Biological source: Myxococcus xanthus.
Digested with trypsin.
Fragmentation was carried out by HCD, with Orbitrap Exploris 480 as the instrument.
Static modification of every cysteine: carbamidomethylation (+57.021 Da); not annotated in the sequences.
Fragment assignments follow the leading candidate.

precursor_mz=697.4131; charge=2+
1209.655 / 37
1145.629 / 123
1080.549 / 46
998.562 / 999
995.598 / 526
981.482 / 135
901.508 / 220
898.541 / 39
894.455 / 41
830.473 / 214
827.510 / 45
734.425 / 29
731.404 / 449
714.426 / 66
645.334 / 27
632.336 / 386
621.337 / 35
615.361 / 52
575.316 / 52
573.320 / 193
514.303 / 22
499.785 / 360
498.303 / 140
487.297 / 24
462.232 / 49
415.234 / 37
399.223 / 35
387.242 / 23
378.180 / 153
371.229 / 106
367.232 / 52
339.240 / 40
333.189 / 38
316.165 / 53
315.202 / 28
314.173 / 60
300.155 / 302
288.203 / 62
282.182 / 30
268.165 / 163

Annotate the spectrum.
mz,ion
487.297,y5
615.361,y6 +Q
714.426,y7 +V
827.510,y8 +I
898.541,y9 +A
995.598,y10 +P
498.303,y10++
300.155,b3 +LAD
399.223,b4 +V
371.229,a4
268.165,internal VPA
282.182,internal PAI

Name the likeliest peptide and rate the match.
LADVPAIVQAVAAR
Match confidence: almost certain, 99%
Another precursor seems to contribute: FTFPAVVGLEASR, charge 2, m/z 697.37; its peaks: y3 333.189, y4 462.232, y5 575.316, y6 632.336, y7 731.404, y8 830.473, y9 901.508, y10 998.562, y11 1145.629